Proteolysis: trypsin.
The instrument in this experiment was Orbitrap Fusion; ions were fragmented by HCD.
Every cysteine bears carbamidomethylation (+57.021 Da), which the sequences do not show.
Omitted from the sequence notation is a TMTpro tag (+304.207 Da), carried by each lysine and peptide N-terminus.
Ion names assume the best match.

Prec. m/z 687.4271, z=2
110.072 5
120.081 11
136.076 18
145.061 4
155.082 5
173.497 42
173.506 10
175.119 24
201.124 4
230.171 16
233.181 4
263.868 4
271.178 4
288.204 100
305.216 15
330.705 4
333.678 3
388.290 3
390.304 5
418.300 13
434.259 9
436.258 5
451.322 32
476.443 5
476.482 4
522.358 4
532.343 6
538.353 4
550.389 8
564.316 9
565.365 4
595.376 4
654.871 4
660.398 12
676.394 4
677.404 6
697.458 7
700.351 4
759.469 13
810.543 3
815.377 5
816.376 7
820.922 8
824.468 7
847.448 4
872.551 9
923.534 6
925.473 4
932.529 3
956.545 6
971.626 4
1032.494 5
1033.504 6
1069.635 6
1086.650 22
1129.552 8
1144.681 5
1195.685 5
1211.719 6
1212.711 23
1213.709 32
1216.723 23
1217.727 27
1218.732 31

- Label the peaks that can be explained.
  175.12 y1, 288.20 y2, 956.55 y8, 418.30 b1, 532.34 b2, 660.40 b3, 759.47 b4, 872.55 b5, 971.63 b6, 1086.65 b7, 271.18 y2-NH3, 1069.64 b7-NH3, 390.30 a1, 305.22 intact tag

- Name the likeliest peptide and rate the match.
  LNQVIVDIR (99%)

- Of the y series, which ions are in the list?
  y1, y2 and y8.

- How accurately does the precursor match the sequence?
  Compared with the calculated m/z (687.4254), the error amounts to +2.4 ppm.

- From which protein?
  Anillin (Anln, Q8K298), residues 1099 to 1107.

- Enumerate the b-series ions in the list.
  b1, b2, b3, b4, b5, b6 and b7.